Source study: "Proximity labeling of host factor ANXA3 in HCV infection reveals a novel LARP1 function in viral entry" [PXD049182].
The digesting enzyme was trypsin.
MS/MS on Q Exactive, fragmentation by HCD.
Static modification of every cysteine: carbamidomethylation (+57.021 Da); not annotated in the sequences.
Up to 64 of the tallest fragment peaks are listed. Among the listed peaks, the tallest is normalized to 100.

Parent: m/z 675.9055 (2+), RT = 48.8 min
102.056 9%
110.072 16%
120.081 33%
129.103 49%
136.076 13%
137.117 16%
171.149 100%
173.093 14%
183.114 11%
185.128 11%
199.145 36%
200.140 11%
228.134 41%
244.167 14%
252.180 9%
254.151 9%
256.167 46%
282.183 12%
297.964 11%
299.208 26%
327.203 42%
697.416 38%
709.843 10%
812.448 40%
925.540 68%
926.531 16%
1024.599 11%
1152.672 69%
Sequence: VVGAVIDQGLITR(+10.01) (99%)
Chemical formula: C53[13C]6H105N13[15N]4O18; Calculated monoisotopic mass: 1349.7906 Da; Mass error: +4.3 ppm; Cleavages seen: 7 of 12; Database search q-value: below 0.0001; From protein: Uncharacterized protein C11orf98 (C11orf98, E9PRG8); Order not shown by the fragments: Q8-T12
Annotation: a2 171.149, y1 185.128, b2 199.145, internal VGA 228.134, b3 256.167, a4 299.208, b4 327.203, y6 697.416, y7 812.448, y8 925.540, y9 1024.599, y11 1152.672